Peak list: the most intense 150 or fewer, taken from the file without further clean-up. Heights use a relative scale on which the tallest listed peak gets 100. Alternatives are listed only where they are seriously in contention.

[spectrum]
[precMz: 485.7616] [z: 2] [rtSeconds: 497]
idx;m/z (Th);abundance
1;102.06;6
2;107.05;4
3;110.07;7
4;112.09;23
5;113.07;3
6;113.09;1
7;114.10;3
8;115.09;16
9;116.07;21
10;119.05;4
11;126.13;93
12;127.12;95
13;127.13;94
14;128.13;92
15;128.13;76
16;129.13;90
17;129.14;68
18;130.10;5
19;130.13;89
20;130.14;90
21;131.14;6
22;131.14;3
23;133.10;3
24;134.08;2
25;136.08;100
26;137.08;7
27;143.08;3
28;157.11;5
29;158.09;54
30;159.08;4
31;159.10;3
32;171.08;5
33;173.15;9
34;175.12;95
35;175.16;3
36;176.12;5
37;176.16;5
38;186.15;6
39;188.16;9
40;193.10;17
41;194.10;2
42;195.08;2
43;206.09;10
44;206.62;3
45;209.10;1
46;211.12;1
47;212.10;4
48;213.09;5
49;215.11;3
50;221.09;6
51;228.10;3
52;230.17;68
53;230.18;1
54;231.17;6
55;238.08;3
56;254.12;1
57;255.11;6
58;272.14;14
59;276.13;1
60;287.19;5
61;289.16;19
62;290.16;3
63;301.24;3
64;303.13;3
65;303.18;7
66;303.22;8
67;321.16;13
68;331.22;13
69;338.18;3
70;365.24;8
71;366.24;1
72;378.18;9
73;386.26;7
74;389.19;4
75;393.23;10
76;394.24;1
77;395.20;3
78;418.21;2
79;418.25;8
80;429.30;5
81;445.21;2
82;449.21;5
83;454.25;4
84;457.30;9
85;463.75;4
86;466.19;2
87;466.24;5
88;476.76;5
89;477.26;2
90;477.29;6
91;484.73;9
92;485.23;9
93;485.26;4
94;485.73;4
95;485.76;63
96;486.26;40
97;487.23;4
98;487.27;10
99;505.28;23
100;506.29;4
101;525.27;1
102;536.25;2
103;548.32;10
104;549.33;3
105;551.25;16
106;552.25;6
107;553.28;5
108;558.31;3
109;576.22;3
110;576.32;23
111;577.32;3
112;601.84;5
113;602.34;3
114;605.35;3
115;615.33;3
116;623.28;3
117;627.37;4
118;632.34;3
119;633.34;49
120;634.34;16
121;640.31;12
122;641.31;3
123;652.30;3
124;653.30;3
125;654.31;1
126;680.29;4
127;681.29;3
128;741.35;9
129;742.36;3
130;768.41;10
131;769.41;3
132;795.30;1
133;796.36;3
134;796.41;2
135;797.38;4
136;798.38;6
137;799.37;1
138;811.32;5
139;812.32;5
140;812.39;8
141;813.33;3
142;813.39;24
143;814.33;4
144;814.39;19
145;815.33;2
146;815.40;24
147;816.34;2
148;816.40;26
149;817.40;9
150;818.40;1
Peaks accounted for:
175.12,y1
338.18,y2
395.20,y3
466.24,y4
553.28,y5
640.31,y6
331.22,b1
418.25,b2
505.28,b3
576.32,b4
633.34,b5
796.41,b6
157.11,y1-H2O
158.09,y1-NH3
321.16,y2-NH3
378.18,y3-NH3
449.21,y4-NH3
536.25,y5-NH3
623.28,y6-NH3
558.31,b4-H2O
615.33,b5-H2O
303.22,a1
477.29,a3
548.32,a4
605.35,a5
768.41,a6
476.76,prec-H2O++
485.76,prec++
159.08,int(SA)
193.10,int(GY-CO)
221.09,int(GY)
303.13,int(SSAG)
112.09,R-NH3 immonium
136.08,Y immonium
230.17,cleaved tag
126.13,reporter
127.12,reporter
127.13,reporter
128.13,reporter
128.13,reporter
129.13,reporter
129.14,reporter
130.13,reporter
130.14,reporter
131.14,reporter
131.14,reporter
113.09,R-NH3 immonium 13C
137.08,Y immonium 13C
159.10,y1-NH3 13C
176.12,y1 13C
194.10,int(GY-CO) 13C
231.17,cleaved tag 13C
477.26,prec-H2O++ 13C
486.26,prec++ 13C
506.29,b3 13C
549.33,a4 13C
577.32,b4 13C
634.34,b5 13C
641.31,y6 13C
769.41,a6 13C
Rank 1: [+229.1629]-TSSAGYR 99%
Modified residues: a TMT 6/10/11-plex tag on the N-terminus
Elemental formula: C38[13C]4H68N11[15N]O14
Monoisotopic mass: 969.5082 Da
Matched intensity: 75%
Bond coverage: 6 of 6
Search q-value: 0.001
Protein match: Collagen alpha-3(VI) chain (COL6A3, P12111)
Species: Homo sapiens

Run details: Sample origin: Homo sapiens. The proteins underwent trypsin digestion. MS instrument: Q Exactive | fragmentation: HCD.